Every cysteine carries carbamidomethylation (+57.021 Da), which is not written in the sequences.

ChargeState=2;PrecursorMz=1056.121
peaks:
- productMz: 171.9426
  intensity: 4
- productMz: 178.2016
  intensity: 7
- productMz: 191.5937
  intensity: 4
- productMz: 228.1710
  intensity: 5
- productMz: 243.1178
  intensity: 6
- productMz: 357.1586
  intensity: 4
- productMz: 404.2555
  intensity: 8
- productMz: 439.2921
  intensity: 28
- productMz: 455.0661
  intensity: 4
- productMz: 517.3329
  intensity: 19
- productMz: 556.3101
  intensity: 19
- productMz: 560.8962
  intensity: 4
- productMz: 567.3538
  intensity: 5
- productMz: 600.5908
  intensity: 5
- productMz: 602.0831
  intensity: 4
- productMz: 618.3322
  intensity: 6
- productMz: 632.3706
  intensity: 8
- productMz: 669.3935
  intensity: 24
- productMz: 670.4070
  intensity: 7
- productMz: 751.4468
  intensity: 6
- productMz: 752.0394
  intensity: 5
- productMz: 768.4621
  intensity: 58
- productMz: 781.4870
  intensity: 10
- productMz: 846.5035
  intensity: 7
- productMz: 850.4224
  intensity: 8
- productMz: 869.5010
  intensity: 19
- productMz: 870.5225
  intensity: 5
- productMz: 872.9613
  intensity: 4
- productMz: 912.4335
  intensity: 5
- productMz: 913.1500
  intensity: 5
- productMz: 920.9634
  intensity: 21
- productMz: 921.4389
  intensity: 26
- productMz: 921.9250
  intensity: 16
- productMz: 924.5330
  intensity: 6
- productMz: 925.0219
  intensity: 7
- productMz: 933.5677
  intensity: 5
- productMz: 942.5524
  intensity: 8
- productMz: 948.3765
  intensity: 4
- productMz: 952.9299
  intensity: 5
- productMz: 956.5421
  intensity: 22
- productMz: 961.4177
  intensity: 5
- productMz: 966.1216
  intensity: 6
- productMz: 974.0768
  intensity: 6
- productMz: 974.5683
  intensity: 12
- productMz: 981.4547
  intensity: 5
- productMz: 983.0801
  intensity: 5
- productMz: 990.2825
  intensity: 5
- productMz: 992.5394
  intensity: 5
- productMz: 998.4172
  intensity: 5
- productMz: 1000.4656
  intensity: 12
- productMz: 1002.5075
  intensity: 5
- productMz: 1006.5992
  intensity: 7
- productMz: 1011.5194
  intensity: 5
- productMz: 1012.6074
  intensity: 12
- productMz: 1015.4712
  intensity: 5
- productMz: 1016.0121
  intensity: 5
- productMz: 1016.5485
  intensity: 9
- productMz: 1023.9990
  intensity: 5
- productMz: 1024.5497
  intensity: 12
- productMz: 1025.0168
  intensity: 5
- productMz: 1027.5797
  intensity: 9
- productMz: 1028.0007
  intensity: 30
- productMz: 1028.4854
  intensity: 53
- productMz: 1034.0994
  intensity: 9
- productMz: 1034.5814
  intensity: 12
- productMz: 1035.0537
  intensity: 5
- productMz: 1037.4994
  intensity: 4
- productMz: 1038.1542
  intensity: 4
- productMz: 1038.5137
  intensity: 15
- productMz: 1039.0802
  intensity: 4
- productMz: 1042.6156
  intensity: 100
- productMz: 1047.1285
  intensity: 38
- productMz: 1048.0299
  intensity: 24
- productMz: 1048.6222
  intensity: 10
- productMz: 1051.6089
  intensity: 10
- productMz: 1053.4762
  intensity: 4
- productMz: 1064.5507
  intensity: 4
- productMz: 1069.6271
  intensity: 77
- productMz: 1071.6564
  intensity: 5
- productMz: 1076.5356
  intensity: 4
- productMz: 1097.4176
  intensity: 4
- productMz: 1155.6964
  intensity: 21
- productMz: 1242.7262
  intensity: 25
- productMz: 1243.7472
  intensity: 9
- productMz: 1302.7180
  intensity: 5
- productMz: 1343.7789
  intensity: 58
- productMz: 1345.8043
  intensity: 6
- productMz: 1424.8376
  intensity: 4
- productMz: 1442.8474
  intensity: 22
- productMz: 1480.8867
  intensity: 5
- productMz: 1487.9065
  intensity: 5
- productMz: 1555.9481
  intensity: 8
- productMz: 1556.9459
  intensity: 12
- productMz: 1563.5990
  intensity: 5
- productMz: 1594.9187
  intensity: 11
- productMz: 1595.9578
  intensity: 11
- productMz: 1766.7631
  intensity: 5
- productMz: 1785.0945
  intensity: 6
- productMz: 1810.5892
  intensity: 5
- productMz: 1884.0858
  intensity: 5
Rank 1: VKVNDLVTSLPVTLDLGTVK [secure]
Modifications: none
Formula: C95H167N23O30
Share of listed intensity explained: 52%
Backbone bonds with an ion: 13 of 19
Neutral mass: 2110.227 Da
Stretches of unproven order: V3-D5, P11-V12, T13-L14, G17-V19
Fragment annotation: 228.1710 [b2] | 404.2555 [y4] | 517.3329 [y5] | 556.3101 [b5] | 632.3706 [y6] | 669.3935 [b6] | 751.4468 [b7-NH3] | 768.4621 [b7] | 846.5035 [y8] | 869.5010 [b8] | 924.5330 [b18-H2O++] | 925.0219 [b18-NH3++] | 942.5524 [y18++] | 956.5421 [b9] | 974.0768 [b19-H2O++] | 974.5683 [b19-NH3++] | 983.0801 [b19++] | 1006.5992 [y19++] | 1042.6156 [y10] | 1047.1285 [p-H2O++] | 1051.6089 [b10-H2O] | 1069.6271 [b10] | 1155.6964 [y11] | 1242.7262 [y12] | 1343.7789 [y13] | 1424.8376 [y14-H2O] | 1442.8474 [y14] | 1555.9481 [y15] | 1556.9459 [y15 M+1] | 1594.9187 [b15] | 1884.0858 [y18]

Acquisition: Experimental condition: run type: standard. Ions fragmented via HCD. Source: synthetic peptides.